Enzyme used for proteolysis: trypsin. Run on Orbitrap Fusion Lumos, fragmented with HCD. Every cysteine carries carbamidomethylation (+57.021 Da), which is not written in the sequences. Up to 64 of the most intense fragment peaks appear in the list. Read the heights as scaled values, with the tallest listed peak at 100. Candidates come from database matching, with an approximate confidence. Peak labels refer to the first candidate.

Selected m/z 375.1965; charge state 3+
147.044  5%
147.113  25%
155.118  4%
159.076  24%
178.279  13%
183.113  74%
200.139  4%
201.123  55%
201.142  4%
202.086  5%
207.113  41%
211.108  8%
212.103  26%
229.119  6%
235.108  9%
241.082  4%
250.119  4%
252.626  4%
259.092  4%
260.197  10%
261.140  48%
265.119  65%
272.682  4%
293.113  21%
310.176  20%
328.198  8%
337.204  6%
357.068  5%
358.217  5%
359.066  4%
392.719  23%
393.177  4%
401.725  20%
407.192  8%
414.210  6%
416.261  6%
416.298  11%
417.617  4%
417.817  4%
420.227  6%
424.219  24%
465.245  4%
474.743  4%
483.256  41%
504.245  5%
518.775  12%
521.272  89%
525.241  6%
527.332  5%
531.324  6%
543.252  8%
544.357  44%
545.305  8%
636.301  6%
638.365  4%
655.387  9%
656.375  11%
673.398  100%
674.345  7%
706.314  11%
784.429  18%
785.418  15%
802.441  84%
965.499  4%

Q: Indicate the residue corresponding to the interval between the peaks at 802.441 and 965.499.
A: The two peaks differ by 163.058; this matches tyrosine (Y), residue mass 163.063.

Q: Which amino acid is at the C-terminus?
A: Lysine, written K.

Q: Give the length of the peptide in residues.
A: It contains 9 residues.

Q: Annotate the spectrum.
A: {"y1 +K": 147.11, "y2 +I": 260.20, "y3 +R": 416.30, "y4 +Q": 544.36, "y4(2+)": 272.68, "y5 +E": 673.40, "y5(2+)": 337.20, "y6 +E": 802.44, "y6(2+)": 401.73, "y7 +Y": 965.50, "y7(2+)": 483.26, "y8(2+) +A": 518.78, "b2 +SA": 159.08, "y3-NH3(2+)": 200.14, "y4-NH3": 527.33, "y5-H2O": 655.39, "y5-NH3": 656.38, "y5-H2O(2+)": 328.20, "y6-H2O": 784.43, "y6-NH3": 785.42, "y6-H2O(2+)": 392.72, "y7-NH3(2+)": 474.74, "internal-AY-CO": 207.11, "internal-AY": 235.11, "internal-EE-H2O": 241.08, "internal-EE": 259.09, "internal-YE-CO": 265.12, "internal-YE": 293.11, "internal-EQR": 414.21, "internal-EEQR": 543.25}

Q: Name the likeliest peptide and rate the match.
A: SAYEEQRIK (0.99)

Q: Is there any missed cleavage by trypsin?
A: The missed-cleavage count is 1, with no cut after R7.

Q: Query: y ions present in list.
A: y1, y2, y3, y4, y5, y6, y7 and y8.

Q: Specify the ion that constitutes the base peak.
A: Ion: y5. m/z: 673.398. Corresponds to the last 5 residues (EQRIK), charge 1+.

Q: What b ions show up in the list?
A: b2.